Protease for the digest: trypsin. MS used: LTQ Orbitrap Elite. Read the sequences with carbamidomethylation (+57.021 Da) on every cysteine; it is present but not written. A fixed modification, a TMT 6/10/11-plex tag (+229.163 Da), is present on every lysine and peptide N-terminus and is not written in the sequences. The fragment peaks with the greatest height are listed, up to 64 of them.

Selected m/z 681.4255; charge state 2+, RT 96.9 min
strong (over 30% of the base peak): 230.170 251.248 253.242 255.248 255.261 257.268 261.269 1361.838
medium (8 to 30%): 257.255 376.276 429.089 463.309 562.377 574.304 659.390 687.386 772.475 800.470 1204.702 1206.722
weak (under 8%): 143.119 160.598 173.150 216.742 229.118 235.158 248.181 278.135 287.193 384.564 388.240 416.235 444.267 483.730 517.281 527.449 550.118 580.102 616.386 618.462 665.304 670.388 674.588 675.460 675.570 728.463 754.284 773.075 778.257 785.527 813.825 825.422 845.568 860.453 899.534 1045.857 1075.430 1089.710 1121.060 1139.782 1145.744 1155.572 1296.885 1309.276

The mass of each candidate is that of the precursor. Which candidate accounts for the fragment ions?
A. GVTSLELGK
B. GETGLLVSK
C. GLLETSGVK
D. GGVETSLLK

GETGLLVSK (B). Series b and y, matched ions: 2 for A, 12 for B, 2 for C and 2 for D.

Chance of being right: 0.99
Fragment ions:
376.276 y1+
463.309 y2+
562.377 y3+
675.460 y4+
845.568 y6+
287.193 b1+
416.235 b2+
517.281 b3+
574.304 b4+
687.386 b5+
800.470 b6+
899.534 b7+
388.240 a2+
659.390 a5+
772.475 a6+
1361.838 p+
230.170 cleaved tag